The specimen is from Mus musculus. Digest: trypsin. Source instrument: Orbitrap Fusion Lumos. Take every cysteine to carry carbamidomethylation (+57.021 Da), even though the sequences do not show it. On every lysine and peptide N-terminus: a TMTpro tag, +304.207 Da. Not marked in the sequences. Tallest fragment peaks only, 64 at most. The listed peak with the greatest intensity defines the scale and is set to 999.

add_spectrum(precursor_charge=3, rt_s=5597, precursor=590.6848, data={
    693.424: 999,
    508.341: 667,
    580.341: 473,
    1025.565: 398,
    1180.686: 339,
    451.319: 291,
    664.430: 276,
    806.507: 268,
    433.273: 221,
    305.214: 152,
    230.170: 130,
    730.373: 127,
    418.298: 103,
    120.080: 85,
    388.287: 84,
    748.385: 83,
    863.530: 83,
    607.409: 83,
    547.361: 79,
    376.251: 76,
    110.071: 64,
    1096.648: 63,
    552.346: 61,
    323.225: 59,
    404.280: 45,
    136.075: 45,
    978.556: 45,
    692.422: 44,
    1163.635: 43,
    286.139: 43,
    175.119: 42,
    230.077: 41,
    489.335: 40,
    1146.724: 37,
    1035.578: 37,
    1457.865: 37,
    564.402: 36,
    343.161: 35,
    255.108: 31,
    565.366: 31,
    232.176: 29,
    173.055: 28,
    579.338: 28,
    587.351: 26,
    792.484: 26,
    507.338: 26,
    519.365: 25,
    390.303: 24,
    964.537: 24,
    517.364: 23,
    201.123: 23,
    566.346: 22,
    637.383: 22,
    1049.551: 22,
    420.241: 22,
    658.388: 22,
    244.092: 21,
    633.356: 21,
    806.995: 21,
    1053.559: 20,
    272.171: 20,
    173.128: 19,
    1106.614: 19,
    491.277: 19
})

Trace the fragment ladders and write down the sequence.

In neutral form, the 3+ precursor at m/z 590.6848 has a mass of 1769.033 Da.

The y series is read from the C-terminus and starts from water plus a proton (19.018):
y1 451.319: +432.301 = K(+304.21)
y2 508.341: +57.022 = G
y3 607.409: +99.068 = V
y4 664.430: +57.021 = G
y? 792.484: +128.054 = a gap (could be Q, or A + G, in either order)
y? 964.537: +172.053 = a gap (could be D + G, in either order)
Subtracting the last y ion from MH+: 805.50 = a stretch of undetermined residues

b-ion ladder, read starting at the N-terminus, from a single proton (1.007):
b1 376.251: +375.244 = A with the terminal +304.21
b2 433.273: +57.022 = G
b3 580.341: +147.068 = F
b4 693.424: +113.083 = L/I
b5 806.507: +113.083 = L/I
b6 863.530: +57.023 = G
b7 978.556: +115.026 = D
b8 1035.578: +57.022 = G
b9 1106.614: +71.036 = A
b10 1163.635: +57.021 = G
Step from the final b ion to the whole peptide (MH+ - H2O): 588.39 = a gap (could be K(+304.21) + R, in either order)

This spectrum was matched to AGFLIGDGAGVGK, which has a computed mass of 1769.033 Da. The mass differences alone cannot distinguish L from I.

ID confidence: 0.99
Assignments:
  120.08 imm F
  173.06 internal-GD
  230.08 internal-GDG
  244.09 internal-DGA
  286.14 internal-IGD
  305.21 cleaved tag
  343.16 internal-IGDG
  376.25 b1
  433.27 b2
  451.32 y1
  508.34 y2
  552.35 a3
  580.34 b3
  607.41 y3
  664.43 y4
  693.42 b4
  792.48 y6
  806.51 b5
  863.53 b6
  964.54 y8
  978.56 b7
  1035.58 b8
  1106.61 b9
  1163.64 b10